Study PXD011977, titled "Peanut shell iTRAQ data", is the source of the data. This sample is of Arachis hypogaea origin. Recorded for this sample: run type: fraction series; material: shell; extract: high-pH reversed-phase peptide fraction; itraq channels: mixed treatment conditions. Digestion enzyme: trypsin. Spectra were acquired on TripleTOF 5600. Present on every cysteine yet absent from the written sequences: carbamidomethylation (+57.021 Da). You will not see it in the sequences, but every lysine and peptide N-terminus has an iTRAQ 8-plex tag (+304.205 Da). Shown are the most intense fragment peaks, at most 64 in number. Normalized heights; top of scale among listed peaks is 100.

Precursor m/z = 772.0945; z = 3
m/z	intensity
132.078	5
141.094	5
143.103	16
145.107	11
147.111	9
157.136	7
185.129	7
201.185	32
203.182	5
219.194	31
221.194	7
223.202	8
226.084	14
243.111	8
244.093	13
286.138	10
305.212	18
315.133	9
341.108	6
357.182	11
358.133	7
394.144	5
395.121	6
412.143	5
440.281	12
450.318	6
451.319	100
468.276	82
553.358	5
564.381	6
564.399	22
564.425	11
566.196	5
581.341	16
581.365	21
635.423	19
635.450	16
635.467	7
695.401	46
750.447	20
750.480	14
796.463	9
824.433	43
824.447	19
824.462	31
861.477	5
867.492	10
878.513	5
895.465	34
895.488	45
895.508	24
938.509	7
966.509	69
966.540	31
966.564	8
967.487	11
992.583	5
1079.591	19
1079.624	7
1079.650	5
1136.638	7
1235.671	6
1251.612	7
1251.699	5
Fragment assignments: 451.32 -> y1, 564.40 -> y2, 635.45 -> y3, 750.48 -> y4, 878.51 -> y5, 992.58 -> y6, 1235.67 -> y9, 468.28 -> b1, 581.37 -> b2, 695.40 -> b3, 824.45 -> b4, 895.49 -> b5, 966.51 -> b6, 1079.59 -> b7, 1136.64 -> b8, 440.28 -> a1, 553.36 -> a2, 867.49 -> a5, 185.13 -> internal AL, 226.08 -> internal NE-H2O, 243.11 -> internal NQ, 244.09 -> internal NE, 286.14 -> internal LGD, 315.13 -> internal NEA, 305.21 -> tag ion
Candidates:
1. YLNEAALGDANQDAIK 0.99
Intensity explained: 54% | Bond coverage: 14 of 15 | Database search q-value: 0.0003 | Species: Arachis hypogaea | Order not fixed by the main ion series: D9-A10